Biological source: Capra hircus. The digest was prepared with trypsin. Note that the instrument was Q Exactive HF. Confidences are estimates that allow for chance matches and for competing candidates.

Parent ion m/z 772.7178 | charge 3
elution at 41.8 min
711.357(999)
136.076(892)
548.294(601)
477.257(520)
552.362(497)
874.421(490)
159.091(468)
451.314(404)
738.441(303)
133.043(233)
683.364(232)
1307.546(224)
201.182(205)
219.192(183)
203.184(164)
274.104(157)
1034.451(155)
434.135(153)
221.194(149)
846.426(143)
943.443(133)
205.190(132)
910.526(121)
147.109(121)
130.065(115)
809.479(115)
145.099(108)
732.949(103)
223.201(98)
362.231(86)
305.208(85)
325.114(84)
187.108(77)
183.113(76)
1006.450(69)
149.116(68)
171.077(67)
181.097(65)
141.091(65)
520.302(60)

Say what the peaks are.
- y1 +K[iTRAQ8plex], 451.314
- y2 +T, 552.362
- y3 +W, 738.441
- y4 +A, 809.479
- y5 +T, 910.526
- b1 +[iTRAQ8plex]-G, 362.231
- b2 +D, 477.257
- b3 +A, 548.294
- b4 +Y, 711.357
- b5 +Y, 874.421
- b6 +C[Carbamidomethyl], 1034.451
- b9 +TGD, 1307.546
- a3, 520.302
- a4, 683.364
- a5, 846.426
- a6, 1006.450
- TGD internal, 274.104
- C[Carbamidomethyl]TGD internal, 434.135
- C(cam) immonium, 133.043
- Y immonium, 136.076
- W immonium, 159.091
- cleaved tag, 305.208

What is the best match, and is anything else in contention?
[iTRAQ8plex]-GDAYYC[Carbamidomethyl]TGDVTAWTK[iTRAQ8plex]
Confidence: confident, 99%

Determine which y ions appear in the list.
y1, y2, y3, y4 and y5.

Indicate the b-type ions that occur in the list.
b1, b2, b3, b4, b5, b6 and b9.

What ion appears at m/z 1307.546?
Peak at m/z 1307.546, assigned b9: the first 9 residues (GDAYYCTGD), charge 1+.